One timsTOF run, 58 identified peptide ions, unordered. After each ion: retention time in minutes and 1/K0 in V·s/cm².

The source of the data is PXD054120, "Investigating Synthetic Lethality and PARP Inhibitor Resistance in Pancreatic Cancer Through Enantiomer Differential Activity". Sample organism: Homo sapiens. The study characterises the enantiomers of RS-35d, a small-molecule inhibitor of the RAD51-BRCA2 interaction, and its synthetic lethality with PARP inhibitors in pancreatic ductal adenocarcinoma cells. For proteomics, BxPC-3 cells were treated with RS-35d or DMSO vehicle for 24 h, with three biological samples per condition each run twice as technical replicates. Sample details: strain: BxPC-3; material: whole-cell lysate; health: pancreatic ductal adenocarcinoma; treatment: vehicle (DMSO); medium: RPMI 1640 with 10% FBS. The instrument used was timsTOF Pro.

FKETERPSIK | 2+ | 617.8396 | 14.3 min | 0.915
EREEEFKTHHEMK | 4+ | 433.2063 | 7.6 min | 0.763
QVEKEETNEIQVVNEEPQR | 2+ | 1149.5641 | 23.9 min | 1.209
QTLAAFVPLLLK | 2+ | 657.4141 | 54.4 min | 0.989
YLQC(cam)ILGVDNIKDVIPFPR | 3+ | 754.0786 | 52.3 min | 1.005
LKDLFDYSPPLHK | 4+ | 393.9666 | 33.3 min | 0.747
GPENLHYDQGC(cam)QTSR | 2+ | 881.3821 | 16.9 min | 1.063
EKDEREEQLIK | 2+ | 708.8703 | 14.6 min | 0.997
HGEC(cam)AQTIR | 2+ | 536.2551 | 10.8 min | 0.852
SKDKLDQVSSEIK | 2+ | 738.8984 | 19.1 min | 0.999
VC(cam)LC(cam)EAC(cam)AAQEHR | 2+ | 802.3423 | 18.5 min | 1.028
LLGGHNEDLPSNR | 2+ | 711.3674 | 20.0 min | 1.003
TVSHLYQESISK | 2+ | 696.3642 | 19.8 min | 0.997
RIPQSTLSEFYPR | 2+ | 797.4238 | 32.4 min | 1.092
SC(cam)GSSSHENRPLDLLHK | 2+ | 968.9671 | 19.4 min | 1.129
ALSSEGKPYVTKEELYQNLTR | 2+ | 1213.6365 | 30.2 min | 1.263
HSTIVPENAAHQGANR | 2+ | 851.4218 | 13.9 min | 1.066
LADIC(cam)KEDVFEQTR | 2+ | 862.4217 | 29.7 min | 1.077
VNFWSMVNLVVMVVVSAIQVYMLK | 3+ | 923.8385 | 59.0 min | 1.145
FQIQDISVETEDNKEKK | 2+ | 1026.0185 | 27.9 min | 1.187
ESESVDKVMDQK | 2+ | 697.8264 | 18.6 min | 1.008
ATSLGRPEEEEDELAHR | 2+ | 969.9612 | 21.7 min | 1.137
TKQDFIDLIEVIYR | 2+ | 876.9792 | 53.0 min | 1.123
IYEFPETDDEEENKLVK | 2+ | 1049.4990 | 33.0 min | 1.197
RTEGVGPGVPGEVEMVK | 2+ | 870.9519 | 28.3 min | 1.097
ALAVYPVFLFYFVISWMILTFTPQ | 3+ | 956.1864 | 59.2 min | 1.155
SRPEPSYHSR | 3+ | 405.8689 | 10.1 min | 0.751
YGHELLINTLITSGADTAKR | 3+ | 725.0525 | 37.2 min | 1.003
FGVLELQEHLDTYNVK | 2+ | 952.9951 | 41.2 min | 1.197
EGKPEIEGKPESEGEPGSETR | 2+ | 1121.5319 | 16.2 min | 1.148
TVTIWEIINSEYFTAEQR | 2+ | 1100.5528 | 58.7 min | 1.230
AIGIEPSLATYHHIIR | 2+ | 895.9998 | 32.9 min | 1.174
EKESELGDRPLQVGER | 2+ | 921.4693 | 20.8 min | 1.100
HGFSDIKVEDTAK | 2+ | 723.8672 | 20.5 min | 1.030
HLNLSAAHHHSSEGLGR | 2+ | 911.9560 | 13.4 min | 1.130
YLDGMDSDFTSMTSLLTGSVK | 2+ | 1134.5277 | 57.4 min | 1.261
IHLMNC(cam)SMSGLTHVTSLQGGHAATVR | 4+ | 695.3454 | 31.6 min | 0.960
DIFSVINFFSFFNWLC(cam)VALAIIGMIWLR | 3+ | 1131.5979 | 59.3 min | 1.327
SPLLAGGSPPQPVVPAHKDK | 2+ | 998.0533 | 25.5 min | 1.215
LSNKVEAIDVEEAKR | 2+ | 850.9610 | 21.0 min | 1.089
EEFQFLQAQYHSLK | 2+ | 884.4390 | 34.6 min | 1.177
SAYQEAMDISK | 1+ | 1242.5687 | 26.4 min | 1.193
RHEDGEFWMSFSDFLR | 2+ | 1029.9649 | 50.3 min | 1.151
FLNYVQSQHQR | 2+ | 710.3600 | 20.5 min | 1.010
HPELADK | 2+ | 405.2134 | 10.6 min | 0.773
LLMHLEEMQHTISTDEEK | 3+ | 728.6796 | 33.3 min | 0.946
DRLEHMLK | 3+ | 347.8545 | 17.5 min | 0.700
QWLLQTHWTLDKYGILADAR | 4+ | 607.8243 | 46.8 min | 0.922
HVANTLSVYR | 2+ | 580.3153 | 19.1 min | 0.891
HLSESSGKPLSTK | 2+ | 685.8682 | 11.3 min | 0.991
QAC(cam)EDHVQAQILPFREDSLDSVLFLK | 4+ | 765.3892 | 50.2 min | 1.024
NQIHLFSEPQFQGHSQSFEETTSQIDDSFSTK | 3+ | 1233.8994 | 40.9 min | 1.111
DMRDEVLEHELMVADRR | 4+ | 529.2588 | 33.9 min | 0.799
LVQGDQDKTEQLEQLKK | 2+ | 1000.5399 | 20.9 min | 1.178
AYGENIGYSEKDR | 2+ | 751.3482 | 18.6 min | 1.037
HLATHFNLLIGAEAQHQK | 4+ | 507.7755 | 28.1 min | 0.849
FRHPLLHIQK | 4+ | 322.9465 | 17.2 min | 0.702
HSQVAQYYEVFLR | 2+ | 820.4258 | 37.9 min | 1.091